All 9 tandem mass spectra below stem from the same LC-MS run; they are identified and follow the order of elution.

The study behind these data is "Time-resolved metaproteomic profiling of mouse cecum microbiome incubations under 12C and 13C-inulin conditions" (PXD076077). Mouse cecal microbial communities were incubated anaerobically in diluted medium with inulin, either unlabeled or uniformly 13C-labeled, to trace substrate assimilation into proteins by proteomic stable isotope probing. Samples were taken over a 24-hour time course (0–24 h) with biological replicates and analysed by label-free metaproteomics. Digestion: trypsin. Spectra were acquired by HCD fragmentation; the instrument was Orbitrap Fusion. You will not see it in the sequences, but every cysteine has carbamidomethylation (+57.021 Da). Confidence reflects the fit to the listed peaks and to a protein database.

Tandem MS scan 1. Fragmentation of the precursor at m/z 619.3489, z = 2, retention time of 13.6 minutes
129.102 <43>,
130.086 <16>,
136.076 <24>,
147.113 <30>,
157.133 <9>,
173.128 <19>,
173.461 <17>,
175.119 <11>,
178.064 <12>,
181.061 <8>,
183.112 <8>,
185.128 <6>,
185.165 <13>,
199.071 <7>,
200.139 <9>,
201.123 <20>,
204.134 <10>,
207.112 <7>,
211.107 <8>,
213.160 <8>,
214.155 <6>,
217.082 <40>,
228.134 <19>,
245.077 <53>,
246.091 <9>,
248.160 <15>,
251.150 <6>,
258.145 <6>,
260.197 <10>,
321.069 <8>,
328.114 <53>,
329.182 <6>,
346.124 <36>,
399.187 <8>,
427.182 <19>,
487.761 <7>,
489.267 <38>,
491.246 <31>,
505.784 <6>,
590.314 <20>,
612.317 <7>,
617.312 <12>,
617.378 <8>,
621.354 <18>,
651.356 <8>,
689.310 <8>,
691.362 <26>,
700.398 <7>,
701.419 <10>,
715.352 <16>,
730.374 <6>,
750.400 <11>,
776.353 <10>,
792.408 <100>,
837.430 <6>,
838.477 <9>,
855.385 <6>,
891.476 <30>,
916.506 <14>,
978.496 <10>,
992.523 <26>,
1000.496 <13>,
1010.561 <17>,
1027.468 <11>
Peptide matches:
  VQTAHEALQIK 0.90
Molecular formula: C54H92N16O17
What each peak is: 129.102: y1-H2O, 130.086: y1-NH3, 147.113: y1, 200.139: a2, 211.107: b2-NH3, 228.134: b2, 260.197: y2, 329.182: b3, 505.784: y9++, 701.419: y6, 838.477: y7, 978.496: b9, 1010.561: y9

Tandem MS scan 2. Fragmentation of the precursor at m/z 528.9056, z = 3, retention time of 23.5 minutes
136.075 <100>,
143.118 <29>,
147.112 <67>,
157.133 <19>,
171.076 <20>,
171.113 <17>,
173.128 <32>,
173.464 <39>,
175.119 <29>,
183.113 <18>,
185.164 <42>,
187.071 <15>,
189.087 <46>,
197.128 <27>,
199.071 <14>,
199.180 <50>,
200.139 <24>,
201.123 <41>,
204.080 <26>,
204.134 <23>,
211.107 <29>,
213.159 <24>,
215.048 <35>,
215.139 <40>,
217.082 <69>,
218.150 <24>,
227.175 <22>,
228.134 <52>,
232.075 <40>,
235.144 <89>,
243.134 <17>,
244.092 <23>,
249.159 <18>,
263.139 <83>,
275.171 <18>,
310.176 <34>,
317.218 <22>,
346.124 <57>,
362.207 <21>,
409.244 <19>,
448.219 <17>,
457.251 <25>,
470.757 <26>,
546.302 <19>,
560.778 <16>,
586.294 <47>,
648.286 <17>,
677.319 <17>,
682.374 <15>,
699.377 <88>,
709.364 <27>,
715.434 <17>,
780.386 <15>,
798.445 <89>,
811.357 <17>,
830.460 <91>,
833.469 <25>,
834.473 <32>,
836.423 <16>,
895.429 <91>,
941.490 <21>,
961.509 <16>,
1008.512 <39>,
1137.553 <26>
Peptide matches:
  ACSEELGEYHVYK 0.99
Molecular formula: C69H101N17O24S
What each peak is: 136.075: imm. Y, 147.112: y1, 204.080: a2, 232.075: b2, 310.176: y2, 346.124: int SEE, 409.244: y3, 448.219: y7++, 546.302: y4, 677.319: y11++, 709.364: y5, 895.429: y7, 1008.512: y8, 1137.553: y9

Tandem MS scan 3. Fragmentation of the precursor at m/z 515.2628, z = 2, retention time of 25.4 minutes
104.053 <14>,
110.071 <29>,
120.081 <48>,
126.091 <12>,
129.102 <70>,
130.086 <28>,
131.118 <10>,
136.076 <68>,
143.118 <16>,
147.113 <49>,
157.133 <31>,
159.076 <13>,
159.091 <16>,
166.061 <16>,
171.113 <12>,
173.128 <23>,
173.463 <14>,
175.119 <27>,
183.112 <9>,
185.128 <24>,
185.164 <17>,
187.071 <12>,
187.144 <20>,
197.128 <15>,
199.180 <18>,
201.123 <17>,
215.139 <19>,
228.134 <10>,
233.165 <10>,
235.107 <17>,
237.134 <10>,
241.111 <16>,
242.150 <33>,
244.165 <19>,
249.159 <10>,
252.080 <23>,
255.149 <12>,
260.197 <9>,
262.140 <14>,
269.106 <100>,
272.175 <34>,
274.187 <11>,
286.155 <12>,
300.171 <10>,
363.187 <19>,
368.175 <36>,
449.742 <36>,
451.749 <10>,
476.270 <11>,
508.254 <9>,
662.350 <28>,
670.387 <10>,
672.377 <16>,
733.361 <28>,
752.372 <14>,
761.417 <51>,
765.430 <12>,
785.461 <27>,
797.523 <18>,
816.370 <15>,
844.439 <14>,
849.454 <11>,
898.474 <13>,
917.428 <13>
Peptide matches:
  MHVWLTDK 0.99
Molecular formula: C47H72N12O12S
What each peak is: 104.053: imm. M, 110.071: imm. H, 129.102: y1-H2O, 130.086: y1-NH3, 147.113: y1, 159.091: imm. W, 241.111: a2, 262.140: y2, 269.106: b2, 363.187: y3, 368.175: b3, 449.742: y7++, 476.270: y4, 662.350: y5, 761.417: y6, 898.474: y7

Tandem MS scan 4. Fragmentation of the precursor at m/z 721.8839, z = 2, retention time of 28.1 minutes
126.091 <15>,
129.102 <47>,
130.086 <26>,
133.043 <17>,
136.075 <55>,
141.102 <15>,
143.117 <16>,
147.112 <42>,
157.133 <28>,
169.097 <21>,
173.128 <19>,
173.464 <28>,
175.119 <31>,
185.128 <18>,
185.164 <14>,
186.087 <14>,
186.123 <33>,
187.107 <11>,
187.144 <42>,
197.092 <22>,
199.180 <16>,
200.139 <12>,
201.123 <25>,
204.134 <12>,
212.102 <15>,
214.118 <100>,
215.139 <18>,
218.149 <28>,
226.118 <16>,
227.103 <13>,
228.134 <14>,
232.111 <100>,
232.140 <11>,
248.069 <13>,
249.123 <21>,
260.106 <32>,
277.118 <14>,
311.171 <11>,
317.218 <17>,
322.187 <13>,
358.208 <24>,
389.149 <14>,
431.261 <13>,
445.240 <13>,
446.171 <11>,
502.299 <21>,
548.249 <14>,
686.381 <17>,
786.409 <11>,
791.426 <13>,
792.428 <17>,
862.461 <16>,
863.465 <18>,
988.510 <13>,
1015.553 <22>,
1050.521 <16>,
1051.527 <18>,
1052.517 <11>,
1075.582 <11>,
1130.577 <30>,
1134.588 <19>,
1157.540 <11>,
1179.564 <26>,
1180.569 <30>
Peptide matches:
  VNVDGTQNIANVAK 0.99
Molecular formula: C60H103N19O22
What each peak is: 129.102: y1-H2O, 130.086: y1-NH3, 147.112: y1, 186.123: a2, 197.092: b2-NH3, 200.139: y2-H2O, 201.123: y2-NH3, 214.118: b2, 218.149: y2, 317.218: y3, 431.261: y4, 502.299: y5, 1015.553: y10, 1130.577: y11

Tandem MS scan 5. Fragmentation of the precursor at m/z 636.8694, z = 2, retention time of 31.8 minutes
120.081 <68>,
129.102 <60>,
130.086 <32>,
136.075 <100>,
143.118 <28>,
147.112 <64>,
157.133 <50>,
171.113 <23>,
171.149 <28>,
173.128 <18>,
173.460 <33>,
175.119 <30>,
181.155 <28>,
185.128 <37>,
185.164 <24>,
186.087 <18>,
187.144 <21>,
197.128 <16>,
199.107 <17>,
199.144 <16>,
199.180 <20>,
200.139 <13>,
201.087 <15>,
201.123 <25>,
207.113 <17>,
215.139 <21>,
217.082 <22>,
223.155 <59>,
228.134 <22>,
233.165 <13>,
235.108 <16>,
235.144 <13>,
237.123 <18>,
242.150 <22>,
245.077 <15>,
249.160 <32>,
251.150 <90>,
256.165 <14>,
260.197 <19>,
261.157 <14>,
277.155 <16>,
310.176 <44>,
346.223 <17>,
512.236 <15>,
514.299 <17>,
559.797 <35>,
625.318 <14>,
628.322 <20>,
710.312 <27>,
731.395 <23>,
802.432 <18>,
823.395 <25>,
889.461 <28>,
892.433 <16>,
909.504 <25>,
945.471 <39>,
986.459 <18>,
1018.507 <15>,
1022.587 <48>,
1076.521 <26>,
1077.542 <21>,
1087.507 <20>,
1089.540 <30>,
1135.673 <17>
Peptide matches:
  HLLGQTLTVYK 0.99
Molecular formula: C59H97N15O16
What each peak is: 129.102: y1-H2O, 130.086: y1-NH3, 136.075: imm. Y, 147.112: y1, 223.155: a2, 251.150: b2, 310.176: y2, 346.223: b3-H2O, 909.504: y8, 1022.587: y9, 1135.673: y10

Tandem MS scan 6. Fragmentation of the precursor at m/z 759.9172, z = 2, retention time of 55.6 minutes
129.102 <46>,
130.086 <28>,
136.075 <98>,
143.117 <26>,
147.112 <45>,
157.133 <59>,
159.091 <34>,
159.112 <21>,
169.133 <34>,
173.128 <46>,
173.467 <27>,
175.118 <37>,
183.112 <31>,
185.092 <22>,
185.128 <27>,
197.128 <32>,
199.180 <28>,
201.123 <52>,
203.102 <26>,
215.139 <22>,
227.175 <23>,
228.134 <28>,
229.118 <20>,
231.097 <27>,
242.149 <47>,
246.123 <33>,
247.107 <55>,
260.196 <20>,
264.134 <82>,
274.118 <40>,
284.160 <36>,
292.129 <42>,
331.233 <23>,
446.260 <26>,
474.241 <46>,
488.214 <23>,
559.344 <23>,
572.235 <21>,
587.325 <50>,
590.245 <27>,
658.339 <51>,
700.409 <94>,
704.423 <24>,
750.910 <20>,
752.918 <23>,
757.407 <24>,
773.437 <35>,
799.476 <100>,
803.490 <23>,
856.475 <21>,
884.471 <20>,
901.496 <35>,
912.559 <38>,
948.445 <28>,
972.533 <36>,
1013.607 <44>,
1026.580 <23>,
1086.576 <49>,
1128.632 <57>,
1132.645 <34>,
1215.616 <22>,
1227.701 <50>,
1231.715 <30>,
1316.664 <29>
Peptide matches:
  QYVDTLVIIANNR 0.99
Molecular formula: C67H111N19O21
What each peak is: 136.075: imm. Y, 175.118: y1, 264.134: a2, 274.118: b2-H2O, 292.129: b2, 474.241: y4, 488.214: b4-H2O, 587.325: y5, 590.245: b5-NH3, 700.409: y6, 750.910: precursor-H2O++, 799.476: y7, 912.559: y8, 1013.607: y9, 1128.632: y10, 1227.701: y11

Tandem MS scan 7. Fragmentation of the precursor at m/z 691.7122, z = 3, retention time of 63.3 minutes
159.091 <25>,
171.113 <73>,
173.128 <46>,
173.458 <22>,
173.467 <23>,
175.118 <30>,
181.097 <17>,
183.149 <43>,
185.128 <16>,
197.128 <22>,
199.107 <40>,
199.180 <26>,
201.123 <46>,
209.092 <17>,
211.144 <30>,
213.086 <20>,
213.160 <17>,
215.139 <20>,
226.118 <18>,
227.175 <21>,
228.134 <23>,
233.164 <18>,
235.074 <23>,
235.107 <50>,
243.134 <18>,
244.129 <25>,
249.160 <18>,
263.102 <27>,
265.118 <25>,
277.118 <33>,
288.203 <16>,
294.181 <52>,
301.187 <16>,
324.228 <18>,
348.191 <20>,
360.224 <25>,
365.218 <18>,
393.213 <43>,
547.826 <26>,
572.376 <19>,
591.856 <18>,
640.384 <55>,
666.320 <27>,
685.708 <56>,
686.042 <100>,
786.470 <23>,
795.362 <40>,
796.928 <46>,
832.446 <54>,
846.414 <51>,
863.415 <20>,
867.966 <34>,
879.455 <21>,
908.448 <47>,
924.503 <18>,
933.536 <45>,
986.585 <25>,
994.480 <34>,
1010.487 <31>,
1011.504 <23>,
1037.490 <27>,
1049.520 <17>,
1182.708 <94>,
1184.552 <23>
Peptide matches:
  QPLVATETDGKFDVLVNVK 0.85
  QPLAVTETDGKFDVLVNVK 0.05
Molecular formula: C93H153N23O30
What each peak is (first sequence): 209.092: b2-NH3, 226.118: b2, 360.224: y3, 572.376: y5, 685.708: precursor-H2O+++, 686.042: precursor-NH3+++, 786.470: y7, 867.966: y16++, 924.503: y17++, 933.536: y8, 994.480: b10-H2O

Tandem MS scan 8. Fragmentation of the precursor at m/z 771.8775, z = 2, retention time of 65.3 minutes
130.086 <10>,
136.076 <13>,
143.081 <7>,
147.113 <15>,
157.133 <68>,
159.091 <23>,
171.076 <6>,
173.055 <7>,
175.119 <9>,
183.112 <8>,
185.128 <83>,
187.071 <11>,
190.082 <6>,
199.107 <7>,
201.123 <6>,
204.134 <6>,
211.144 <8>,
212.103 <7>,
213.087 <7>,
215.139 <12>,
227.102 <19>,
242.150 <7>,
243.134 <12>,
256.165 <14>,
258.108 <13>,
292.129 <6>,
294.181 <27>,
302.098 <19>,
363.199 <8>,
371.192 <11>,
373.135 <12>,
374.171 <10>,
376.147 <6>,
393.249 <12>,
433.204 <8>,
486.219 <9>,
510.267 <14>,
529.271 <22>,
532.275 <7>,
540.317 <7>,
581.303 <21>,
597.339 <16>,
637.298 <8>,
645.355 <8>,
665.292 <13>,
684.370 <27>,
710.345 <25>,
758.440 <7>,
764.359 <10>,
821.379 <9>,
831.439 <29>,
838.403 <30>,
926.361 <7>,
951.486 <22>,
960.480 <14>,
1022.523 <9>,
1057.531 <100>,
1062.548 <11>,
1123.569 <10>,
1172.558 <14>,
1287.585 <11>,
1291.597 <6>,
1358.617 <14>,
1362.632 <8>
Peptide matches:
  LAADDPEFSGFVFK 0.99
Molecular formula: C73H103N15O22
What each peak is: 130.086: y1-NH3, 143.081: int AA, 147.113: y1, 157.133: a2, 185.128: b2, 187.071: int AD, 199.107: int PE-CO, 213.087: int DP, 227.102: int PE, 256.165: b3, 258.108: int AAD, 292.129: int FSG, 294.181: y2, 302.098: int ADD, 371.192: b4, 373.135: int AADD, 374.171: int PEF, 393.249: y3, 486.219: b5, 529.271: y9++, 540.317: y4, 597.339: y5, 665.292: int PEFSGF, 684.370: y6, 831.439: y7, 960.480: y8, 1057.531: y9, 1172.558: y10, 1287.585: y11, 1358.617: y12

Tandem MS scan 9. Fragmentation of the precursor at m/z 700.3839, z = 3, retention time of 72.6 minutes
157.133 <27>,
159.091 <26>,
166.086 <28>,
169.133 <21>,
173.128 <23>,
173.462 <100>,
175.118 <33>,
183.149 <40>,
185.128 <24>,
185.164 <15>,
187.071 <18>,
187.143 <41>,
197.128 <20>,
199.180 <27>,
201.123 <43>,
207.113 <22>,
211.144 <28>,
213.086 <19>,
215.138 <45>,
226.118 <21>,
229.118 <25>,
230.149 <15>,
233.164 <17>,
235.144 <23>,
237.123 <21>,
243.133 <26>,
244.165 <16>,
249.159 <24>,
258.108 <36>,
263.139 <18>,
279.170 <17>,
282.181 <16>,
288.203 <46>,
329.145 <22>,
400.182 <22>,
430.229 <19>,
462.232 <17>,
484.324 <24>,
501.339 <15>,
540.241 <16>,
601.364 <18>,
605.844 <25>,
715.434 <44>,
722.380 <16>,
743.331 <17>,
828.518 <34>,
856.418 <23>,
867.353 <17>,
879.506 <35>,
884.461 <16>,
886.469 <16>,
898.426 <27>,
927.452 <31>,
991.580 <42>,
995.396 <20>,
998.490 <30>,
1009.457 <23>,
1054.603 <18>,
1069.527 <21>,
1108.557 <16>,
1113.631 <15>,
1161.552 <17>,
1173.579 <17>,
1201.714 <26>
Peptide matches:
  TKEPGAQGEPLYLDVVAALK 0.90
Molecular formula: C95H155N23O30
What each peak is: 230.149: b2, 501.339: y5, 601.364: y11++, 715.434: y7, 828.518: y8, 898.426: b9, 991.580: y9, 1108.557: b11, 1201.714: y11